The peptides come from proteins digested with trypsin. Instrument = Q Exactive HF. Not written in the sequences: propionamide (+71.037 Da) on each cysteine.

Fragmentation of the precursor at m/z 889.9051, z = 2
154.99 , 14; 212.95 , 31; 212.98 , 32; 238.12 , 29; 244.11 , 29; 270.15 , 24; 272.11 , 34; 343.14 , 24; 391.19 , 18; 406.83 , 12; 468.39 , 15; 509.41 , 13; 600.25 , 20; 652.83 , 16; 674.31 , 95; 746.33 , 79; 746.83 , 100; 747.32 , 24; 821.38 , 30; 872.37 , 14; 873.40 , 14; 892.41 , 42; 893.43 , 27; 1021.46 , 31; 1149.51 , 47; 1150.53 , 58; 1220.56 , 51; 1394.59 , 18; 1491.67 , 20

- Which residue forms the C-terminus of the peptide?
  That is arginine (R).

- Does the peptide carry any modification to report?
  No, none to report.

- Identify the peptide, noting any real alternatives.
  SSLPCAGAEAFPADSER - 99%

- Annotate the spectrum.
  * 391.19 = y3 +SER
* 674.31 = y6 +PAD
* 821.38 = y7 +F
* 892.41 = y8 +A
* 1021.46 = y9 +E
* 1149.51 = y11 +GA
* 1220.56 = y12 +A
* 1394.59 = y13 +C
* 1491.67 = y14 +P
* 746.33 = y14 2+
* 270.15 = b3-H2O
* 244.11 = internal PC-CO
* 272.11 = internal PC
* 343.14 = internal PCA
* 746.83 = y14 2+ M+1

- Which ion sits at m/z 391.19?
  m/z 391.19 corresponds to y3, i.e. the last 3 residues (SER), charge 1+.